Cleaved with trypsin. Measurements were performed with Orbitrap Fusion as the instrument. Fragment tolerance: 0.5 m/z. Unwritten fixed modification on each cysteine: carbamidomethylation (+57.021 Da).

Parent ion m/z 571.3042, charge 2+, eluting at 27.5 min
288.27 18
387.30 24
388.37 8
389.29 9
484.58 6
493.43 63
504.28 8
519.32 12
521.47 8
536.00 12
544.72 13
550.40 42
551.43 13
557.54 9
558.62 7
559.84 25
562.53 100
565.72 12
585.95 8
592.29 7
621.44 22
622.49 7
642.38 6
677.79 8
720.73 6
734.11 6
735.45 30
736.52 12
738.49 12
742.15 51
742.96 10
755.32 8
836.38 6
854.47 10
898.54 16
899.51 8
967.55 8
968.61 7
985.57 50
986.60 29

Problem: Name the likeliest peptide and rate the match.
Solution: GVSYNAYVLR
Conf.: 0.99

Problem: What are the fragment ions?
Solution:
288.27	y2
387.30	y3
388.37	y3 M+1
389.29	b4-H2O
493.43	y8 2+
504.28	b5-NH3
550.40	y4
551.43	y4 M+1
562.53	prec-H2O 2+
592.29	b6
621.44	y5
622.49	y5 M+1
735.45	y6
736.52	y6 M+1
755.32	b7
836.38	b8-H2O
854.47	b8
898.54	y7
899.51	y7 M+1
967.55	b9
985.57	y8
986.60	y8 M+1

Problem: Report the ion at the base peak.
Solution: m/z 562.53, ion prec-H2O 2+, the whole peptide after loss of water.

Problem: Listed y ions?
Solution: y2, y3, y4, y5, y6, y7 and y8.